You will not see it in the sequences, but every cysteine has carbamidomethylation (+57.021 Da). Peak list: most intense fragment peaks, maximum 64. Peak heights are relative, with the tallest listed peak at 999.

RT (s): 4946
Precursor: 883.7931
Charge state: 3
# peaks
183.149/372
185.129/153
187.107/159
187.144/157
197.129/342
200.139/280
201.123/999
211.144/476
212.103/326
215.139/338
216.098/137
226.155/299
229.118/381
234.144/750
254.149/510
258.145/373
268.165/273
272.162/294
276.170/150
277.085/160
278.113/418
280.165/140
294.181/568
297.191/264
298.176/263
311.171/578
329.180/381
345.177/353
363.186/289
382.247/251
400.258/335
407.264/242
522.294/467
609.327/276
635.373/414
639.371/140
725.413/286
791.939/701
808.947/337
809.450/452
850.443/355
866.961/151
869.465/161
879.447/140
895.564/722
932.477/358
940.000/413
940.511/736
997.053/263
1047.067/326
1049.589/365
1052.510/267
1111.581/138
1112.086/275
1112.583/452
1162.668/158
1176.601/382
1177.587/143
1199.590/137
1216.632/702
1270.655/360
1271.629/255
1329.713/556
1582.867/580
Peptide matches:
1) GLTGVYNFTNPGVISH[+15.9949]NQVLDLFK (0.35)
2) something unlisted (0.65)
Precursor neutral mass: 2648.357 Da
Peaks accounted for:
294.181: y2 +FK
407.264: y3 +L
522.294: y4 +D
635.373: y5 +L
1216.632: y10
1329.713: y11 +I
1582.867: y14 +PGV
791.939: y14^2
1111.581: y19^2
272.162: b3 +GLT
329.180: b4 +G
276.170: y2-H2O
1112.583: y9-NH3
1199.590: y10-NH3
254.149: b3-H2O
311.171: b4-H2O
258.145: internal TGV
1112.086: y19^2 M+1

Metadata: Material from Phaeodactylum tricornutum was analysed. Protease: trypsin. Instrument used: Q Exactive Plus.